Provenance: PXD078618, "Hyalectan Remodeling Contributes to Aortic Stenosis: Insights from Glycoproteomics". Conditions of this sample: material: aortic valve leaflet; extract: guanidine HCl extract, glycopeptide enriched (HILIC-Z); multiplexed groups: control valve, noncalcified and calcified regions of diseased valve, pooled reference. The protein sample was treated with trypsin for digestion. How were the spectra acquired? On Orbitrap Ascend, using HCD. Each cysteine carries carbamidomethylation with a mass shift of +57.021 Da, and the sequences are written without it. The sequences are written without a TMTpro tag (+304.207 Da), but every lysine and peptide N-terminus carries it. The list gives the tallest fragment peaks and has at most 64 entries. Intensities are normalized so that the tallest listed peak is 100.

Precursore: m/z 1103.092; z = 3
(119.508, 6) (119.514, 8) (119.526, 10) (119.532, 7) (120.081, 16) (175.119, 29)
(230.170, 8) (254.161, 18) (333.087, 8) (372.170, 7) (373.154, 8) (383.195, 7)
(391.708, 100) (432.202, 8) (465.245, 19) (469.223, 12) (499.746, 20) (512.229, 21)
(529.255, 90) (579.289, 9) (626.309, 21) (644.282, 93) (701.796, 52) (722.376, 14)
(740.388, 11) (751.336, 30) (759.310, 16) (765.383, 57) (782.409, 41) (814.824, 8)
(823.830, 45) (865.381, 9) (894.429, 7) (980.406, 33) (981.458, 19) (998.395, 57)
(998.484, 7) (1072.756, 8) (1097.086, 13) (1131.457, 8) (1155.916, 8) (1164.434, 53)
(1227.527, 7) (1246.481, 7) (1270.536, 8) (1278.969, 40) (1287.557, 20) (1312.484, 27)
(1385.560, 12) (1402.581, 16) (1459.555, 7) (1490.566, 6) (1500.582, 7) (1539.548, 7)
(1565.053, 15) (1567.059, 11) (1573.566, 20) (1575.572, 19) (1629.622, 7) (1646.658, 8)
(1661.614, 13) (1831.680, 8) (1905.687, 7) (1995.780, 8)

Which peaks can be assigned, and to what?
120.081 Imm-F | 175.119 y_1+ | 254.161 internal PR | 333.087 internal DCG | 383.195 y_6-NH3++ | 391.708 y_6++ | 432.202 y_3+ | 465.245 b_1+ | 499.746 y_8++ | 512.229 y_4-NH3+ | 529.255 y_4+ | 579.289 b_2+ | 644.282 y_10++ | 701.796 y_11++ | 751.336 b_4+ | 759.310 y_12++ | 765.383 y_6-NH3+ | 782.409 y_6+ | 814.824 y_13-H2O++ | 823.830 y_13++ | 865.381 b_5+ | 894.429 y_7-NH3+ | 980.406 b_6+ | 981.458 y_8-NH3+ | 998.395 y_16++ | 998.484 y_8+ | 1097.086 precursor-H2O+++ | 1155.916 y_19-NH3++ | 1164.434 y_19++ | 1270.536 y_10-NH3+ | 1278.969 y_21++ | 1287.557 y_10+ | 1312.484 b_9+ | 1385.560 y_11-NH3+ | 1402.581 y_11+ | 1459.555 b_10+ | 1500.582 y_12-NH3+ | 1629.622 y_13-NH3+ | 1646.658 y_13+ | 1661.614 b_12+ | 1831.680 y_15-NH3+ | 1905.687 b_14+ | 1995.780 y_16+

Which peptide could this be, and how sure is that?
{"CNGDNDCGDFSDEDDCESEPRPPCR": "99%"}

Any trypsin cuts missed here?
The peptide contains none.

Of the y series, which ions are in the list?
y1, y3, y4, y6, y8, y10, y11, y12, y13, y16, y19 and y21.

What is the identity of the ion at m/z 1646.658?
m/z 1646.658 corresponds to y_13+, i.e. the last 13 residues (EDDCESEPRPPCR), charge 1+.

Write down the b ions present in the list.
b1, b2, b4, b5, b6, b9, b10, b12 and b14.